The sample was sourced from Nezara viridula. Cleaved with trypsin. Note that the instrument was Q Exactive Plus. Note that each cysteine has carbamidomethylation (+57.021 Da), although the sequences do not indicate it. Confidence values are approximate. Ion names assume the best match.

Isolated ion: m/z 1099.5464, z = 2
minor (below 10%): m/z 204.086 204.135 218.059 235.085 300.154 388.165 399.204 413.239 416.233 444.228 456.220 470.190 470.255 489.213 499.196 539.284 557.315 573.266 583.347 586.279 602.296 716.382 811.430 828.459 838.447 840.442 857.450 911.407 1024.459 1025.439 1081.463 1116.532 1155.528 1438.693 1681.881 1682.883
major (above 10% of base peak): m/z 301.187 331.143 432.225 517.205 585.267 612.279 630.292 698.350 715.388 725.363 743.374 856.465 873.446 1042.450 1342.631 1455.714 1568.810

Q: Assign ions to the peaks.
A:
- y2+ +GK, 204.135
- y3+ +P, 301.187
- y4+ +M, 432.225
- y9+, 873.446
- y11+ +NE, 1116.532
- y13+ +PE, 1342.631
- y14+ +L, 1455.714
- y15+ +I, 1568.810
- y16+ +L, 1681.881
- b2+ +CG, 218.059
- b3+ +L, 331.143
- b4+ +G, 388.165
- b5+ +E, 517.205
- b6+ +L, 630.292
- b7+ +I, 743.374
- b8+ +L, 856.465
- y14-NH3+, 1438.693
- b5-H2O+, 499.196
- b6-H2O+, 612.279
- b7-H2O+, 725.363
- b8-H2O+, 838.447
- a5+, 489.213
- a6+, 602.296
- a8+, 828.459
- int(LGE), 300.154
- int(IMPG), 399.204
- int(LGEL), 413.239
- int(PENE), 470.190
- int(PGSSIM), 573.266

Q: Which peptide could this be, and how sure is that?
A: CGLGELILPENEPGSSIMPGK
Chance of being right: 99%

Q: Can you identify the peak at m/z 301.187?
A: That's y3+ at m/z 301.187, in other words the last 3 residues (PGK), charge 1+.